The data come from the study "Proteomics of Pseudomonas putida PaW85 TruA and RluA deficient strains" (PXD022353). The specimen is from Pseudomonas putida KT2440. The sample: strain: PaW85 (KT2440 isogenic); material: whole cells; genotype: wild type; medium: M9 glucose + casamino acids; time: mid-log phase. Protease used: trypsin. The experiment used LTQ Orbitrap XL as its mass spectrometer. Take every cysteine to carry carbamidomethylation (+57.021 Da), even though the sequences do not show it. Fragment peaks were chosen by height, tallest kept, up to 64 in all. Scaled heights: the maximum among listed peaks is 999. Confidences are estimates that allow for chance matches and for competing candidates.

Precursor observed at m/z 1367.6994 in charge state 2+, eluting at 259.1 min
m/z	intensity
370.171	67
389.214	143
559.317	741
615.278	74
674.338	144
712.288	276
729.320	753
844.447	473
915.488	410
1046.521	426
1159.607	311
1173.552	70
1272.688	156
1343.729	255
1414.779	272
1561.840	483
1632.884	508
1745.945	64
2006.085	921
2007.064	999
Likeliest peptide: FPDPSANPYLAFAALLMAGLDGIQNK (prob. 99%)
Mods: none | Monoisotopic mass: 2733.3836 Da | Precursor mass error: +0.2 ppm | Matched intensity: 87% | Bond coverage: 15 of 25 | Taxon: Pseudomonas putida
Annotation:
ion	m/z
y3	389.21
y5	559.32
y6	674.34
y8	844.45
y9	915.49
y10	1046.52
y11	1159.61
y12	1272.69
y13	1343.73
y14	1414.78
y15	1561.84
y16	1632.88
y17	1745.95
y19	2006.09
b6	615.28
b7	729.32
b11	1173.55
b7-NH3	712.29
internal PSAN	370.17